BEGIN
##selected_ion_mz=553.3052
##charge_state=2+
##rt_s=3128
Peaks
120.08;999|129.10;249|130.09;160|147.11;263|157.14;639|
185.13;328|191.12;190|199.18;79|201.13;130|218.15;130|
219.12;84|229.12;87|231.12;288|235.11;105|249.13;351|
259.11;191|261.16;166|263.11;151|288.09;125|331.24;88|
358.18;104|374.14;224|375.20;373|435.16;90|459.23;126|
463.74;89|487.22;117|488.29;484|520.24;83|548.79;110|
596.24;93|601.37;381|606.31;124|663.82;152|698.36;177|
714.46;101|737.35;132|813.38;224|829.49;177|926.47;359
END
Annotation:
y1 147.11
y2 261.16
y3 375.20
y4 488.29
y5 601.37
y6 714.46
y7 829.49
y1-H2O 129.10
y1-NH3 130.09
y3-NH3 358.18
b2-H2O 259.11
b3-H2O 374.14
b4-H2O 487.22
a2 249.13
internal-DL-CO 201.13
internal-DL 229.12
internal-FD-CO 235.11
internal-FD 263.11
imm(F) 120.08
ID: EFDLLINNK
Confidence: very strong, 99%
Modified residues: none
Intensity explained: 56%
Cleavages seen: 7 of 8
Measured neutral mass: 1104.596 Da
Order not shown by the fragments: E1-F2

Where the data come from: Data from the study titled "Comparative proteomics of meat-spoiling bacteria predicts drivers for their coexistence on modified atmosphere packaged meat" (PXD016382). Sample details: material: bacterial cells; medium: meat simulation medium; time: exponential growth phase. The protein sample was treated with trypsin for digestion. Measured on Q Exactive HF-X (HCD).